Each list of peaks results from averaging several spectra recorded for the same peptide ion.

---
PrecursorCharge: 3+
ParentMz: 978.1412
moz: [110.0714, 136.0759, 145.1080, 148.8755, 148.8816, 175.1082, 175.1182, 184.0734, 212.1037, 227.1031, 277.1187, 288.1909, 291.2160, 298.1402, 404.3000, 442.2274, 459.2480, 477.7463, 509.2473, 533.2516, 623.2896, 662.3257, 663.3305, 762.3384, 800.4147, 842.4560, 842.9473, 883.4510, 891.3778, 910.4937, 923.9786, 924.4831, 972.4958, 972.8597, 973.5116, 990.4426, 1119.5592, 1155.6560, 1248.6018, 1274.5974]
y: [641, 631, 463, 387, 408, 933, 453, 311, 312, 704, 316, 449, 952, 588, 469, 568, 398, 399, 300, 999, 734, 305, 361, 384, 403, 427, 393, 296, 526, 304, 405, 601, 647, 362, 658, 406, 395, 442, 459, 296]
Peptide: (+144.10)-IC(+57.02)DPGLTAFEPEALGNLVEGMDFHR
Confidence: 0.90
Other possibilities: none found
Mods: an iTRAQ 4-plex tag on the N-terminus and carbamidomethylation on C2 | Molecular formula: C126[13C]3H198N33[15N]O40S2 | Calculated mass: 2931.4017 Da | Order taken from the database: I1-D3, P4-L6, T7-A8, P11-L14, G15-L17, G20-D22, F23-H24
Ion assignments: imm H = 110.0714; tag ion = 145.1080; y(1) = 175.1182; PEA internal = 298.1402; y(3)-NH3 = 442.2274; y(3) = 459.2480; b(3) = 533.2516; y(6) = 762.3384; b(6) = 800.4147; b(7)-H2O = 883.4510; y(7) = 891.3778; b(8) = 972.4958; b(8) iso1 = 973.5116; y(8) = 990.4426; b(9) = 1119.5592; b(10) = 1248.6018; y(11) = 1274.5974

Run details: Sample source (organism): Plasmodium falciparum. Fragmentation technique: HCD.